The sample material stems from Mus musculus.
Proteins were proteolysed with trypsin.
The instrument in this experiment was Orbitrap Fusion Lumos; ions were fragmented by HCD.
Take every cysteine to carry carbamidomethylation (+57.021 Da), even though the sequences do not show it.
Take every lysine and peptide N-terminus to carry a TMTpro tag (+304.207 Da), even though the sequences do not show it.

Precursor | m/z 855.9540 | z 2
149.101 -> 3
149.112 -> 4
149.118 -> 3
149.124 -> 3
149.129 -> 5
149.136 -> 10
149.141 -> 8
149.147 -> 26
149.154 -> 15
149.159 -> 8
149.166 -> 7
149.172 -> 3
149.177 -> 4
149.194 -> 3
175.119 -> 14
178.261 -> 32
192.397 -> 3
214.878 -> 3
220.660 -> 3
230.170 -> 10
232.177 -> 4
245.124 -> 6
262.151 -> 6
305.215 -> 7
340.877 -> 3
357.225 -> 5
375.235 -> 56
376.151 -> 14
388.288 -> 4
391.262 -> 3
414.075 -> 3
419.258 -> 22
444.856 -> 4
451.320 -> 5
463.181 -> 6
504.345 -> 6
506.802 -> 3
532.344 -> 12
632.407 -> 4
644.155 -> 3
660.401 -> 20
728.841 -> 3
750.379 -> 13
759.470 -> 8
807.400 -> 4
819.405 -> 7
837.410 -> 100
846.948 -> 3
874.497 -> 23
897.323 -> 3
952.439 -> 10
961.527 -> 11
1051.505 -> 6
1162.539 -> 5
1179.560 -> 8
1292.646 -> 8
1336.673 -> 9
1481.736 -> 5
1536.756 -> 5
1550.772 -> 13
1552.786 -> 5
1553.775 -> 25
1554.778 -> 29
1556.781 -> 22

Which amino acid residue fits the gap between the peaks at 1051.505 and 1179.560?
Delta = 128.055; match: glutamine (Q) (residue mass 128.059).

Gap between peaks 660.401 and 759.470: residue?
gap=99.069; residue=valine (V); residue mass=99.068

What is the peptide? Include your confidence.
NIQVDSPYDISR
Assignment confidence: confident

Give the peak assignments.
175.12	y1
245.12	y2-NH3
262.15	y2
305.22	whole tag
357.23	y3-H2O
375.24	y3
376.15	internal PYD
391.26	a1
419.26	b1
463.18	internal DSPY
504.35	a2
532.34	b2
632.41	a3
660.40	b3
750.38	y6
759.47	b4
819.41	y7-H2O
837.41	y7
846.95	precursor-H2O^2
874.50	b5
952.44	y8
961.53	b6
1051.51	y9
1162.54	y10-NH3
1179.56	y10
1292.65	y11
1336.67	b9

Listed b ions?
b1, b2, b3, b4, b5, b6 and b9.

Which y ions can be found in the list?
y1, y2, y3, y6, y7, y8, y9, y10 and y11.